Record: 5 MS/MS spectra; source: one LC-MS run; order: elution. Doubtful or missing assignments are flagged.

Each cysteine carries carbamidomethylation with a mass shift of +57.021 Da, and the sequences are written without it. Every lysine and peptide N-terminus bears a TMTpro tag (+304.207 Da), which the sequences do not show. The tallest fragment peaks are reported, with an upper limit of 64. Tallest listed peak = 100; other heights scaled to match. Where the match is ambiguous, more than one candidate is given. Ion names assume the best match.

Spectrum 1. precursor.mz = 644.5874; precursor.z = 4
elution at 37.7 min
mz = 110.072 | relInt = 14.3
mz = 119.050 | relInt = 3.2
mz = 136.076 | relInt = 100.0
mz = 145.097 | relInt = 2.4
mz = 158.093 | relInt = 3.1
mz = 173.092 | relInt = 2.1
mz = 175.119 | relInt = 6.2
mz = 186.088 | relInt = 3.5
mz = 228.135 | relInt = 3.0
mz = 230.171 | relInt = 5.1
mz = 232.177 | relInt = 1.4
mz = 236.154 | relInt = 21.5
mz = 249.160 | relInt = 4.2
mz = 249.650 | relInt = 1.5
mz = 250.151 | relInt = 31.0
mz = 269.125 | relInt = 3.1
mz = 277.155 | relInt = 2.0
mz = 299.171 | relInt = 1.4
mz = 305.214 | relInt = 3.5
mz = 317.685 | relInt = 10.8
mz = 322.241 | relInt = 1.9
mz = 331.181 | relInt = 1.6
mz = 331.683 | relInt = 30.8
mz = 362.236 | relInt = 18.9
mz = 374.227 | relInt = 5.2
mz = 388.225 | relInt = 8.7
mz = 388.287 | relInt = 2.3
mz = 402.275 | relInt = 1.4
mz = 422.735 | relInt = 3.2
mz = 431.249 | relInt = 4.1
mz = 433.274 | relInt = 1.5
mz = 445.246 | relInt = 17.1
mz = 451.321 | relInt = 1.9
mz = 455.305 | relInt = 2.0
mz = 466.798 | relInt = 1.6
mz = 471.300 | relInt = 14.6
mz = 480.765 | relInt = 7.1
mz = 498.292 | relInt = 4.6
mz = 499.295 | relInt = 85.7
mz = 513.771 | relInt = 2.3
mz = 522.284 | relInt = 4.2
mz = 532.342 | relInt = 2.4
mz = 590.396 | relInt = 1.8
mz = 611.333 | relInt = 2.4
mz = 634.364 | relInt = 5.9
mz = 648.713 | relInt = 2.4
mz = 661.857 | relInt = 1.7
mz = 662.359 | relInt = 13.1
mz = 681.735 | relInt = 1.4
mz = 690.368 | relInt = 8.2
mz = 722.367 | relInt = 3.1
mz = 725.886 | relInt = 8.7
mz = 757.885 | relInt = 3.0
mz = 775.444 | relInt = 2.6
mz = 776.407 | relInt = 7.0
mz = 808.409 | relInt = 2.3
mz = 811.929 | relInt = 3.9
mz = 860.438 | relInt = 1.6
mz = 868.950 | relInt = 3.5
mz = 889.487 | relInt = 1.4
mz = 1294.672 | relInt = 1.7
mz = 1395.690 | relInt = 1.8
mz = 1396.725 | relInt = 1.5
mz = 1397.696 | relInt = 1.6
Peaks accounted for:
m/z 110.072: immonium H
m/z 136.076: immonium Y
m/z 145.097: AT-28 internal
m/z 158.093: y1-17
m/z 173.092: AT internal
m/z 175.119: y1
m/z 186.088: NA internal
m/z 228.135: LN internal
m/z 249.160: YL-28 internal
m/z 250.151: b2^2
m/z 277.155: YL internal
m/z 299.171: LNA internal
m/z 305.214: intact tag
m/z 331.683: b3^2
m/z 362.236: b1
m/z 388.225: b4^2
m/z 445.246: b5^2
m/z 471.300: a2
m/z 480.765: b6^2
m/z 499.295: b2
m/z 522.284: b7-18^2
m/z 590.396: y2-17
m/z 634.364: a3
m/z 662.359: b3
m/z 690.368: y9-64^2
m/z 722.367: y9^2
m/z 725.886: y10-64^2
m/z 757.885: y10^2
m/z 775.444: b4
m/z 776.407: y11-64^2
m/z 808.409: y11^2
m/z 889.487: b5
Leading candidate: GHYLNATAGTCEEM[+15.9949]IKR
Match confidence: tentative, 50%
Competing matches: GHYLNATAGTCEEM[+15.9949]LKR (tentative, 50%)

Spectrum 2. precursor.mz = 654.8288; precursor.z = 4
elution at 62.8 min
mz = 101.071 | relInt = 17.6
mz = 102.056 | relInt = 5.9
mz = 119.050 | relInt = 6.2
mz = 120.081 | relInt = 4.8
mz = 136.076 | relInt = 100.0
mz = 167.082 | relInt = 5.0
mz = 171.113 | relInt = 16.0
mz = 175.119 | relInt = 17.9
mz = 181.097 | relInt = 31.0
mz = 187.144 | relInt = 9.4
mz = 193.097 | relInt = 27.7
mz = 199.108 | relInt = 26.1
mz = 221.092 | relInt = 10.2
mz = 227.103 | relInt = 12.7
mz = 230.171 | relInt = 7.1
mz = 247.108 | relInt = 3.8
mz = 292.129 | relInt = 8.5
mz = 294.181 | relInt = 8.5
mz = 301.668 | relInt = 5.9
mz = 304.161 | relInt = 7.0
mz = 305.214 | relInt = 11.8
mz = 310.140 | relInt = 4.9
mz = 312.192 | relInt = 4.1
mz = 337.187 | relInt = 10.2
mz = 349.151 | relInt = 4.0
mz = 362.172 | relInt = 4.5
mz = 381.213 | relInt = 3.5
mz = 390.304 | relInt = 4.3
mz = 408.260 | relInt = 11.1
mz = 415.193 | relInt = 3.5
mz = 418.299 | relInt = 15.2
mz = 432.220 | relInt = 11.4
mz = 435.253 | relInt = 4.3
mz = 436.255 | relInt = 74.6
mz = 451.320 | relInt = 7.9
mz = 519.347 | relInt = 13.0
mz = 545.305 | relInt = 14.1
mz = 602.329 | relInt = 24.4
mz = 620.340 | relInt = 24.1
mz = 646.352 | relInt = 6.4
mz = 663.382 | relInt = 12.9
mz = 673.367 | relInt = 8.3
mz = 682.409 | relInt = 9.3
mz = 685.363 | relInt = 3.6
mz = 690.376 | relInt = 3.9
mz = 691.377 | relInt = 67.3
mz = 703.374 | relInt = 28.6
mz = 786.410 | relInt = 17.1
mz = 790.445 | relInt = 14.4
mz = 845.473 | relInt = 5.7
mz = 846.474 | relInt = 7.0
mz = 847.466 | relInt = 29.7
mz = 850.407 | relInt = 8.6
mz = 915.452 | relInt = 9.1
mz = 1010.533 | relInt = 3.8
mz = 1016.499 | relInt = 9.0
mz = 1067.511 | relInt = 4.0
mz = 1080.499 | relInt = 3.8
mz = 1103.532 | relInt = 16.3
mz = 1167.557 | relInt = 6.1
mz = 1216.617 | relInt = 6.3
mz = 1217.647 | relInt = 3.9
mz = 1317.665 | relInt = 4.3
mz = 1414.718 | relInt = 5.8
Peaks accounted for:
m/z 101.071: immonium Q
m/z 102.056: immonium E
m/z 136.076: immonium Y
m/z 171.113: AV internal
m/z 175.119: y1
m/z 181.097: PT-18 internal
m/z 193.097: GY-28 internal
m/z 199.108: PT internal
m/z 221.092: GY internal
m/z 292.129: YQ internal
m/z 294.181: PTL-18 internal
m/z 304.161: y2
m/z 305.214: intact tag
m/z 312.192: PTL internal
m/z 349.151: GYQ internal
m/z 408.260: a1
m/z 415.193: y3-17
m/z 432.220: y3
m/z 436.255: b1
m/z 545.305: y4
m/z 602.329: b3-18
m/z 620.340: b3
m/z 646.352: y5
m/z 663.382: a4
m/z 673.367: b4-18
m/z 685.363: y6-18
m/z 691.377: b4
m/z 703.374: y6
m/z 786.410: y7-64
m/z 790.445: b5
m/z 847.466: b6
m/z 850.407: y7
m/z 915.452: y8-64
m/z 1010.533: b7
m/z 1016.499: y9-64
m/z 1080.499: y9
m/z 1103.532: y10-64
m/z 1216.617: y11-64
m/z 1317.665: y12-64
m/z 1414.718: y13-64
Leading candidate: MPSAVGYQPTLSTEM[+15.9949]GTLQER
Match confidence: confident, 99%
Competing matches: none

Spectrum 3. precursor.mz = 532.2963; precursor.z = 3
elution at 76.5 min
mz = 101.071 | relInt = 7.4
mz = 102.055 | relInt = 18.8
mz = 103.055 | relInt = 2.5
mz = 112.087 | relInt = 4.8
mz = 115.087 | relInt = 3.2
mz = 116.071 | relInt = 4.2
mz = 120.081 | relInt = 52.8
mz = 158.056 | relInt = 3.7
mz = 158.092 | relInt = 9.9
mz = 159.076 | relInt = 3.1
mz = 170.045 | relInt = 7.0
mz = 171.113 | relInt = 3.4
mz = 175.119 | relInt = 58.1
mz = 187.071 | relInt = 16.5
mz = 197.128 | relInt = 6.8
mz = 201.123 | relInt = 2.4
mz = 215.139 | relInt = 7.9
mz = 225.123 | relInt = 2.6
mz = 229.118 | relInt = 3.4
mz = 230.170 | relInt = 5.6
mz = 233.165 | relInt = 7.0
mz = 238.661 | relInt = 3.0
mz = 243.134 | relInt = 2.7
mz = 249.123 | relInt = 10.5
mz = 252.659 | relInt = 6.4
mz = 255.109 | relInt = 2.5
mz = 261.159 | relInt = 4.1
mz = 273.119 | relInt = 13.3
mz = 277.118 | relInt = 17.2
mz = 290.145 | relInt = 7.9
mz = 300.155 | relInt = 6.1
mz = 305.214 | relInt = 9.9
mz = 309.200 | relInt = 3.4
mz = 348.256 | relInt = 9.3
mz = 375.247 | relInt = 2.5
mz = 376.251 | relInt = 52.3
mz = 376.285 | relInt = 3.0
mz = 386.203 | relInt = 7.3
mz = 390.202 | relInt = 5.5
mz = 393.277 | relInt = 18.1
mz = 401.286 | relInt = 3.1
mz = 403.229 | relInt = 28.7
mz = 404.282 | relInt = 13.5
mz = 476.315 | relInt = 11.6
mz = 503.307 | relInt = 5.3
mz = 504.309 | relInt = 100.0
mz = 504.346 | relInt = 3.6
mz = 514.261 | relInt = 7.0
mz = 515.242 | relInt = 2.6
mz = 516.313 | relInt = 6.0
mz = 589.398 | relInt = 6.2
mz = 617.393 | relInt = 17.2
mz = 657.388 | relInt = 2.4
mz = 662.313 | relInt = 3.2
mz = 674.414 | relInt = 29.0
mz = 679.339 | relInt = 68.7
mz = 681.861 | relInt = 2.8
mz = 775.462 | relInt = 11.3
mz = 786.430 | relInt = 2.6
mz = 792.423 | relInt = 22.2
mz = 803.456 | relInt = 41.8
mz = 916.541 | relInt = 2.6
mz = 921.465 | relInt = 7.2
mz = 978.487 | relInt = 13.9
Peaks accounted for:
m/z 101.071: immonium Q
m/z 102.055: immonium E
m/z 112.087: immonium R-17
m/z 120.081: immonium F
m/z 158.092: y1-17
m/z 159.076: GE-28 internal
m/z 171.113: LG internal
m/z 175.119: y1
m/z 187.071: GE internal
m/z 201.123: LD-28 internal
m/z 215.139: EI-28 internal
m/z 225.123: EI-18 internal
m/z 229.118: LD internal
m/z 233.165: IF-28 internal
m/z 243.134: EI internal
m/z 249.123: FE-28 internal
m/z 261.159: IF internal
m/z 273.119: y2-17
m/z 277.118: FE internal
m/z 290.145: y2
m/z 300.155: LGE internal
m/z 305.214: intact tag
m/z 348.256: a1
m/z 376.251: b1
m/z 386.203: y3-17
m/z 390.202: EIF internal
m/z 403.229: y3
m/z 476.315: a2
m/z 504.309: b2
m/z 514.261: y4-18
m/z 515.242: y4-17
m/z 589.398: a3
m/z 617.393: b3
m/z 657.388: b4-17
m/z 662.313: y5-17
m/z 674.414: b4
m/z 679.339: y5
m/z 775.462: a5
m/z 786.430: b5-17
m/z 792.423: y6
m/z 803.456: b5
m/z 916.541: b6
m/z 921.465: y7
m/z 978.487: y8
Leading candidate: AQLGEIFELDR
Match confidence: confident, 99%
Competing matches: none

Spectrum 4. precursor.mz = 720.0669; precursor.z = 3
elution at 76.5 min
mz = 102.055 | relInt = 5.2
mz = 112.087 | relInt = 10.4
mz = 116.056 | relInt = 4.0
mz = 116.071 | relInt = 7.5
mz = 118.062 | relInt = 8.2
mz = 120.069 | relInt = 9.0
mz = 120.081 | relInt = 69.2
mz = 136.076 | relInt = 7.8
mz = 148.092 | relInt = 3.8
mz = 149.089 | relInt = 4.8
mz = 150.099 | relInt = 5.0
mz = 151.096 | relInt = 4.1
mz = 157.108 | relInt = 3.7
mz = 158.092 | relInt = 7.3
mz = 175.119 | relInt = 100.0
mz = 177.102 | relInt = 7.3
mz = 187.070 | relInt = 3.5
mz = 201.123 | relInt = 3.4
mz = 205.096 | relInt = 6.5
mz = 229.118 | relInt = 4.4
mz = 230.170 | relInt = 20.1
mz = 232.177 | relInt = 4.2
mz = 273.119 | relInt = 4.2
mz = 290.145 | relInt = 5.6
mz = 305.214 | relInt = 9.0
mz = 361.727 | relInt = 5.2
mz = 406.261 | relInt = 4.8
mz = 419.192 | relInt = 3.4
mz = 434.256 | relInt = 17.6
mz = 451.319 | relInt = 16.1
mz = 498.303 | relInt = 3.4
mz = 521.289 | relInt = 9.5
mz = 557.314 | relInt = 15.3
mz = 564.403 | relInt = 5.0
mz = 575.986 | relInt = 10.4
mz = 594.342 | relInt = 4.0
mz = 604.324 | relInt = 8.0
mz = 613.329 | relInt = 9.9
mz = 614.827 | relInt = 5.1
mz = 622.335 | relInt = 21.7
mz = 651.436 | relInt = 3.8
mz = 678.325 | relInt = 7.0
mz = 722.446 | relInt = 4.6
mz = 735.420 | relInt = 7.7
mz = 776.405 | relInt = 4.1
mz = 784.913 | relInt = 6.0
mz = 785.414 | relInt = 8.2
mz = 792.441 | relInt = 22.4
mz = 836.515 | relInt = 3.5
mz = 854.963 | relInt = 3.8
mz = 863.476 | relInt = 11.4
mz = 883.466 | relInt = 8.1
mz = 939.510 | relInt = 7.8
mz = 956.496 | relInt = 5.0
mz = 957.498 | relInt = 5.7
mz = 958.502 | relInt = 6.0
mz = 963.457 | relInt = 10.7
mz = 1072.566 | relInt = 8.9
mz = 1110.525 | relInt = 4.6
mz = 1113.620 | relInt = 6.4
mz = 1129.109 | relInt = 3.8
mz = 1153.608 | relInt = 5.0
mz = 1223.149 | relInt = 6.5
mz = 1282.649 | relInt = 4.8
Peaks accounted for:
m/z 102.055: immonium E
m/z 120.081: immonium F
m/z 273.119: GGAS internal
m/z 305.214: intact tag
m/z 406.261: a1
m/z 434.256: b1
m/z 451.319: y1
m/z 564.403: y2
m/z 651.436: y3
m/z 678.325: b3
m/z 836.515: y6
m/z 963.457: b6
m/z 1110.525: b7
Leading candidate: EEDIDGFLVGGASLK
Match confidence: fairly confident, 90%
Competing matches: none
Likely co-fragmented peptide: ESTLGFVDLLRDDYVEKDR (4+), giving y1 175.119, y2 290.145, b2 521.289, b3 622.335, y3 722.446, b4 735.420, b5 792.441, b6 939.510, y6 1113.620, b8 1153.608

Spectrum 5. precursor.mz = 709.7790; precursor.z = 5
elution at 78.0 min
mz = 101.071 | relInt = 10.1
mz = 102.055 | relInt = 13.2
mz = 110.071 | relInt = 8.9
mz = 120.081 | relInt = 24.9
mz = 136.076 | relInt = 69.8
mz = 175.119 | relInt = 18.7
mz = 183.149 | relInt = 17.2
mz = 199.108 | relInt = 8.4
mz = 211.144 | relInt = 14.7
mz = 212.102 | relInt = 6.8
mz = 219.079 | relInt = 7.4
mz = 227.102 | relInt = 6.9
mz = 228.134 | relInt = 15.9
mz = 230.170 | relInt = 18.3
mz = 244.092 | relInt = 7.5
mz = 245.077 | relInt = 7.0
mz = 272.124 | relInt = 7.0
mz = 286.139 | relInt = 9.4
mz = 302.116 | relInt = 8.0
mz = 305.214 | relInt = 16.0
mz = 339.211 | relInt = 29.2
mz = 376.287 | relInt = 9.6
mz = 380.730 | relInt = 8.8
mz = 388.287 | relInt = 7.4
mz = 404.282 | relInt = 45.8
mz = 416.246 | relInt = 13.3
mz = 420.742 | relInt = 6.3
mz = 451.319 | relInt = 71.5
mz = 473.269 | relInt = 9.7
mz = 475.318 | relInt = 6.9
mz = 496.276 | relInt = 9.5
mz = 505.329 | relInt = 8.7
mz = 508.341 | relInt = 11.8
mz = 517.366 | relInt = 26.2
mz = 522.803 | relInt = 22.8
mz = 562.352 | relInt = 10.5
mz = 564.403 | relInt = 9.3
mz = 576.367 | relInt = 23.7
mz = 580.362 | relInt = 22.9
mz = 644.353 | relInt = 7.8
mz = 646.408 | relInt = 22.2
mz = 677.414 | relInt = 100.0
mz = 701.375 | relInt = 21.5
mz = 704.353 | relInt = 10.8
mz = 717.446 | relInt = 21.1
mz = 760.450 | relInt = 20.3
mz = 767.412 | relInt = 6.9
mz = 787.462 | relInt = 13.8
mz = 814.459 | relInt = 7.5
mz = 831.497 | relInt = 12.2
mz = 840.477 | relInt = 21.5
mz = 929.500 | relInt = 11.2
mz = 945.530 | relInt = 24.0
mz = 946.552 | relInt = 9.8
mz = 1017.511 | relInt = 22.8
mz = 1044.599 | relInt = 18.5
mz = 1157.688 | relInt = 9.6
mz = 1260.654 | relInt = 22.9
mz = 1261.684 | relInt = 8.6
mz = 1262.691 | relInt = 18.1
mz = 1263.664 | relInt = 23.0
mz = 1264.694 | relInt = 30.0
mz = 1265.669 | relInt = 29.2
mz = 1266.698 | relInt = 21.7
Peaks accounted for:
m/z 101.071: immonium Q
m/z 102.055: immonium E
m/z 136.076: immonium Y
m/z 183.149: PL-28 internal
m/z 199.108: PE-28 internal
m/z 211.144: PL internal
m/z 219.079: M[+15.9949]A internal
m/z 227.102: PE internal
m/z 228.134: VQ internal
m/z 244.092: EN internal
m/z 245.077: ED internal
m/z 272.124: GDV internal
m/z 286.139: LGD internal
m/z 305.214: intact tag
m/z 339.211: y3^2
m/z 376.287: a1
m/z 404.282: b1
m/z 420.742: y4^2
m/z 451.319: y1
m/z 496.276: PLLGD internal
m/z 517.366: b2
m/z 562.352: y2-18
m/z 580.362: y2
m/z 646.408: b3
m/z 677.414: y3
m/z 760.450: b4
m/z 814.459: b5-17
m/z 840.477: y4
m/z 945.530: b6
m/z 1044.599: b7
m/z 1157.688: b8
Leading candidate: VIENANVIM[+15.9949]ATYEDPLLGDVQVYPEK
Match confidence: fairly confident, 90%
Competing matches: none

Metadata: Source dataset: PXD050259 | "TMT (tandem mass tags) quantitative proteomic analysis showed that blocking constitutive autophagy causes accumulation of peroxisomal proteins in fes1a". The sample was taken from Arabidopsis thaliana. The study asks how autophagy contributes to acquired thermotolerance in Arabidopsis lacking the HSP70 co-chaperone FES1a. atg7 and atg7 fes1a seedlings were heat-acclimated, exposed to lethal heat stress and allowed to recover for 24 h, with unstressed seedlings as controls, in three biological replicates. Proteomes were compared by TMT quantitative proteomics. Sample details: material: seedlings; medium: MS solid medium. Proteins were digested with trypsin. Acquisition: HCD on Q Exactive HF.